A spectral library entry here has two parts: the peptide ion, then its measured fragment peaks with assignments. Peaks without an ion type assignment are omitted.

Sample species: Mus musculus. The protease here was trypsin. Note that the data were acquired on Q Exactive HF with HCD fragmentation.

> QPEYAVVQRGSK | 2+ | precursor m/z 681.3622
102.055; 73 (E immonium)
129.102; 38 (y1-H2O)
130.086; 32 (y1-NH3)
136.076; 83 (Y immonium)
147.113; 43 (y1)
208.108; 126 (b2-H2O)
209.092; 52 (b2-NH3)
227.103; 39 (int PE)
338.134; 156 (b3-NH3)
447.266; 32 (y4)
501.198; 134 (b4-NH3)
572.235; 88 (b5-NH3)
575.327; 50 (y5)
608.310; 150 (b11^2+)
617.339; 75 (y11^2+)
672.357; 1000 (precursor-H2O^2+)
674.392; 160 (y6)
773.464; 198 (y7)
844.503; 206 (y8)
1007.565; 50 (y9)
1136.599; 107 (y10)
P(correct): 0.99